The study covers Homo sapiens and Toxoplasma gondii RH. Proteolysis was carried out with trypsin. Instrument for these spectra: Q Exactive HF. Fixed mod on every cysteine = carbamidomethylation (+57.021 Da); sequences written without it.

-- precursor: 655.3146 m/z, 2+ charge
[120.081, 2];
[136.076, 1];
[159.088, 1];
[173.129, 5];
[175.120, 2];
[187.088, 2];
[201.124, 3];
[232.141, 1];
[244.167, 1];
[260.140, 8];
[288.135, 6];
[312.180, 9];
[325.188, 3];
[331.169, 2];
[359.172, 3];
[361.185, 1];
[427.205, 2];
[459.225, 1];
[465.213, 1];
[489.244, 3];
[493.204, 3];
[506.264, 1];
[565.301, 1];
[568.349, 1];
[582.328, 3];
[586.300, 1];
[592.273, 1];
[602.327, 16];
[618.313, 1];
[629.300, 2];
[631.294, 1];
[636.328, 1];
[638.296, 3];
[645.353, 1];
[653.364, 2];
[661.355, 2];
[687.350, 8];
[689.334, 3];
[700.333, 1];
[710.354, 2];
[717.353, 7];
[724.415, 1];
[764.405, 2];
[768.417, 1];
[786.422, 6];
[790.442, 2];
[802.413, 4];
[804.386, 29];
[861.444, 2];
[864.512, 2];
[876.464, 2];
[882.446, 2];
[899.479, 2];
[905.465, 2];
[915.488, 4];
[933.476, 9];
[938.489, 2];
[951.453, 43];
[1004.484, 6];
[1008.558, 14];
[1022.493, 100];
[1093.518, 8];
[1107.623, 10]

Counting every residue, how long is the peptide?
11 residues long.

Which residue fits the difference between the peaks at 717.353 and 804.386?
A residue mass of 87.032, that of serine (S), matches the observed gap of 87.033.

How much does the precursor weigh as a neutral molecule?
Taking the proton mass 1.00728 off the m/z and then multiplying by 2 gives 1308.615 Da.

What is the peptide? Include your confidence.
TWAFSDIQEGR [0.99]

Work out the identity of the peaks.
120.081 immonium F, 175.120 y(1), 232.141 y(2), 260.140 a(2), 288.135 b(2), 359.172 b(3), 361.185 y(3), 489.244 y(4), 602.327 y(5), 700.333 y(6)-NH3, 717.353 y(6), 804.386 y(7), 951.453 y(8), 1004.484 y(9)-H2O, 1022.493 y(9)

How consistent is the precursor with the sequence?
Calculated m/z 655.3122 implies an error of +3.6 ppm.